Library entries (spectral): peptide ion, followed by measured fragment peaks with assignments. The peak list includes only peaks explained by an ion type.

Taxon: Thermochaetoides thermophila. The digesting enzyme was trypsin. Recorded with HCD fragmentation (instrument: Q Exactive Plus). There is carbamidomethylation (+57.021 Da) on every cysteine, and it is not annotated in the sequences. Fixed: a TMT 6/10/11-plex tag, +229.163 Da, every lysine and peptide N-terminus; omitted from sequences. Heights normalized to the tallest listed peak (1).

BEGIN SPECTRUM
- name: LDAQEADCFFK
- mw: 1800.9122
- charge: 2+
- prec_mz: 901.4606
#Ion m/z;Relative intensity;annotation
120.080;0.07;imm(F)
230.169;1.00;tag ion
315.258;0.18;a1
343.253;0.25;b1
376.274;0.55;y1
458.280;0.89;b2
501.323;0.05;a3
523.343;0.30;y2
529.317;0.21;b3
629.381;0.13;a4
657.376;0.28;b4
670.412;0.17;y3
758.422;0.12;a5
786.418;0.39;b5
830.442;0.70;y4
857.455;0.21;b6
892.456;0.19;precursor-H2O 2+
892.953;0.36;precursor-NH3 2+
945.467;0.21;y5
972.481;0.61;b7
1016.504;0.34;y6
1104.516;0.07;a8
1132.510;0.18;b8
1145.547;0.21;y7
1251.584;0.07;a9
1256.582;0.05;y8-NH3
1273.602;0.11;y8
1279.579;0.16;b9
1344.642;0.35;y9
1398.650;0.05;a10
1426.648;0.10;b10
1459.669;0.18;y10
END SPECTRUM
P(correct): 0.99

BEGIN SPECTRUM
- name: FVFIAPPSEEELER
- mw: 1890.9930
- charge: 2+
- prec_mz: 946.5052
#Ion m/z;Relative intensity;annotation
120.081;0.04;imm(F)
175.119;0.24;y1
230.170;0.50;tag ion
243.133;0.02;int. EL
287.134;0.03;y2-NH3
349.243;0.21;a1
377.237;0.62;b1
411.185;0.04;int. PPSE
417.244;0.11;y3
448.311;0.16;a2
476.306;0.62;b2
540.227;0.06;int. PPSEE
543.257;0.03;y9 2+
546.287;0.10;y4
595.379;0.12;a3
623.374;0.80;b3
669.271;0.08;int. PPSEEE
675.329;0.13;y5
708.465;0.11;a4
736.458;0.64;b4
779.502;0.04;a5
807.496;0.84;b5
891.400;0.04;y7
937.501;0.05;precursor-H2O 2+
988.457;0.15;y8
1067.498;0.04;y9-H2O
1068.483;0.14;y9-NH3
1085.508;1.00;y9
1138.526;0.03;y10-H2O
1139.527;0.04;y10-NH3
1156.545;0.55;y10
1269.629;0.23;y11
1416.699;0.35;y12
1515.768;0.17;y13
END SPECTRUM
P(correct): 0.99

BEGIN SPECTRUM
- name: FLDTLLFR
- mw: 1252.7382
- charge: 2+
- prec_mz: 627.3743
#Ion m/z;Relative intensity;annotation
120.080;0.89;imm(F)
158.092;0.12;y1-NH3
175.118;0.64;y1
230.169;0.56;tag ion
305.160;0.29;y2-NH3
322.186;0.08;y2
349.243;0.13;a1
377.237;0.23;b1
418.244;0.10;y3-NH3
490.321;0.11;b2
605.348;0.82;b3
618.371;0.10;precursor-H2O 2+
649.402;1.00;y5
706.395;0.45;b4
764.427;0.16;y6
791.483;0.15;a5
801.468;0.08;b5-H2O
819.480;0.81;b5
932.565;0.60;b6
1079.628;0.17;b7
END SPECTRUM
P(correct): 0.99